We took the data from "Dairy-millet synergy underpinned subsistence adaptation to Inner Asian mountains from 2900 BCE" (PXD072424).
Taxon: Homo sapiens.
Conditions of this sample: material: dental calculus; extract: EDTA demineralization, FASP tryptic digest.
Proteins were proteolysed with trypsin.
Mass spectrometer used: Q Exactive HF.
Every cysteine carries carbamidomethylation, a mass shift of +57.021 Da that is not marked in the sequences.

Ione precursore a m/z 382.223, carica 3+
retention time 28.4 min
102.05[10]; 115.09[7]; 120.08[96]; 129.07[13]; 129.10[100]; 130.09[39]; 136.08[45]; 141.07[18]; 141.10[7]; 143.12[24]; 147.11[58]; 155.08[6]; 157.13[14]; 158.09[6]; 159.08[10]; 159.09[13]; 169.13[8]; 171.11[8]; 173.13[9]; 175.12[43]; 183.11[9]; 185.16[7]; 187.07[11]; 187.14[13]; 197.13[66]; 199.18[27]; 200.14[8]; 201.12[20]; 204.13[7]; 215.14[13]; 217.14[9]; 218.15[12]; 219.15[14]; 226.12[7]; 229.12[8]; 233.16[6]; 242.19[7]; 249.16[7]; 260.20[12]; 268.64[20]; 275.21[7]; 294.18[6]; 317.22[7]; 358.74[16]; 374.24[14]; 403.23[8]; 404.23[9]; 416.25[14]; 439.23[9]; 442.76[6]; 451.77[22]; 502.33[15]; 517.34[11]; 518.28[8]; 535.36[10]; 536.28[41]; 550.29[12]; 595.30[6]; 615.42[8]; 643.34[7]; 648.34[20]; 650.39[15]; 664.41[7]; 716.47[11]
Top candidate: ELAN(deam)TIKNIK (prob. 99%)
Modifications: deamidation on N4 | Elemental formula: C50H89N13O17 | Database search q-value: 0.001 | Measured neutral mass: 1143.647 Da
Fragment ions: 102.05 a1 | 129.10 y1-H2O | 130.09 y1-NH3 | 147.11 y1 | 215.14 a2 | 242.19 y2-H2O | 260.20 y2 | 358.74 y6++ | 374.24 y3 | 416.25 y7++ | 442.76 y8-H2O++ | 451.77 y8++ | 502.33 y4 | 615.42 y5 | 716.47 y6